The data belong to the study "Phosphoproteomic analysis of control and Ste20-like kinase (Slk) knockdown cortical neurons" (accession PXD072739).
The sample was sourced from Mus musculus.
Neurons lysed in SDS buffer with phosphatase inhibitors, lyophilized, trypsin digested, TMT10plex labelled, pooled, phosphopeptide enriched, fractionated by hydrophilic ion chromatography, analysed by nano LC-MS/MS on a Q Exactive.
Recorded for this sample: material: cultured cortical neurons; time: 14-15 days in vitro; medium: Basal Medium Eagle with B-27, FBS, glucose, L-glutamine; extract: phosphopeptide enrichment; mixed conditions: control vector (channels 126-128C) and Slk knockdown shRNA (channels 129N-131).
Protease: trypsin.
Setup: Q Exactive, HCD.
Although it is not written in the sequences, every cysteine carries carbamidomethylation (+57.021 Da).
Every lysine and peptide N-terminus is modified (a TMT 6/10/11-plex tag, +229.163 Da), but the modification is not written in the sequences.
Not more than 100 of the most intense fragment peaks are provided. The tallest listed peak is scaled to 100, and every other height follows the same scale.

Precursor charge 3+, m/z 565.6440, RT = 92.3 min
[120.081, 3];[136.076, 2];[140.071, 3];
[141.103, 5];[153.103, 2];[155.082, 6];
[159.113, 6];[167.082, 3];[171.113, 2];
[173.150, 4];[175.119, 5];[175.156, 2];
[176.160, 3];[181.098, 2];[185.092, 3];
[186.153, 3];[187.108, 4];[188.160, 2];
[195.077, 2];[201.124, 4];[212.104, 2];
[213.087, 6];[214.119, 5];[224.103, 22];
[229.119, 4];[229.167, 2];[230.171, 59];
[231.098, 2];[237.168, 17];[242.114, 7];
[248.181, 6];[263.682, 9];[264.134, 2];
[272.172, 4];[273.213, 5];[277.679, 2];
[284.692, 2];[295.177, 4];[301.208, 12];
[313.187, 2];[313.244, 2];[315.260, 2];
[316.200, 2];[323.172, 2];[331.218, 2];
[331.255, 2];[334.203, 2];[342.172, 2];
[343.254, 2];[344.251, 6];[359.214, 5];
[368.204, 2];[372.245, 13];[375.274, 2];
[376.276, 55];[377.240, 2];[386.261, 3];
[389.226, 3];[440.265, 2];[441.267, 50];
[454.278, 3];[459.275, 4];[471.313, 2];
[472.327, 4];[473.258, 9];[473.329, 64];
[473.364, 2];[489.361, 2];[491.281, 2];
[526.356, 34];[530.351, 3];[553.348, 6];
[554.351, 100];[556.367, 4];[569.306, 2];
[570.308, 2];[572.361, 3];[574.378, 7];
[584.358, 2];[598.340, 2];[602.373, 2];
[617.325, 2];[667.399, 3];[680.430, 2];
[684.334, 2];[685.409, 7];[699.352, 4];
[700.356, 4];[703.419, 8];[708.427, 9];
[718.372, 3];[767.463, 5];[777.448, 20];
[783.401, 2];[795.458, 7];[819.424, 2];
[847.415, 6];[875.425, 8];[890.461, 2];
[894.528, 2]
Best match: AAS[Phospho]LPGSVETPK (0.98)
Molecular formula: C66[13C]8H126N15[15N]2O25P; Monoisotopic mass: 1693.9057 Da; Matched intensity: 66%; Backbone bonds with an ion: 6 of 11; Observed mass: 1693.910 Da
Labelled peaks: 155.08 int PG, 159.11 int SV-CO, 187.11 int SV, 201.12 int VE-CO, 213.09 int ET-H2O, 224.10 int PGS-H2O, 229.12 int VE, 230.17 cleaved tag, 231.10 int ET, 237.17 y2++, 242.11 int PGS, 273.21 a1, 301.21 b1, 344.25 a2, 372.25 b2, 376.28 y1, 441.27 b3-H3PO4, 473.33 y2, 554.35 b4-H3PO4, 556.37 y3-H2O, 574.38 y3, 685.41 y4-H2O, 703.42 y4, 708.43 b6-H3PO4, 795.46 b7-H3PO4, 875.43 b7-H2O, 894.53 b8-H3PO4